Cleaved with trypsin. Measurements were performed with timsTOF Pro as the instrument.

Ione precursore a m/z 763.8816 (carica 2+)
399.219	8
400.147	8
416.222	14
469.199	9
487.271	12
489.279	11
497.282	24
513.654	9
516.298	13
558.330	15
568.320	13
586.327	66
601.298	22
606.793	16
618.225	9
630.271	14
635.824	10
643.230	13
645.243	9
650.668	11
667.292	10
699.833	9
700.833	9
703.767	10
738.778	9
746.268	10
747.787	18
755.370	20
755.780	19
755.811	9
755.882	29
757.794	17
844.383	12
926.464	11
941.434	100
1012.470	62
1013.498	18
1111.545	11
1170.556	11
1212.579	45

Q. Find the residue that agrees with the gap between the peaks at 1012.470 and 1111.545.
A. The difference is 99.075, which corresponds to valine (V), residue mass 99.068.

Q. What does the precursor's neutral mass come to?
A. Computed: 1525.749 Da. Method: (m/z − 1.00728) × 2.

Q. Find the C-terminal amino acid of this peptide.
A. Arginine (R).

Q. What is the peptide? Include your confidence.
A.
1) KWTVAPQDQNPSR (0.99)

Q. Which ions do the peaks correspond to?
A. 416.22 is b3, 469.20 is internal PQDQ, 497.28 is b4-H2O, 558.33 is a5, 568.32 is b5-H2O, 586.33 is b5, 601.30 is y5, 606.79 is y11++, 699.83 is y12++, 755.37 is precursor-NH3++, 844.38 is y7, 926.46 is b8, 941.43 is y8, 1012.47 is y9, 1111.55 is y10, 1212.58 is y11

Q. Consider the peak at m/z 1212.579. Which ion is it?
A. Assignment for m/z 1212.579: y11, i.e. the last 11 residues (TVAPQDQNPSR), charge 1+.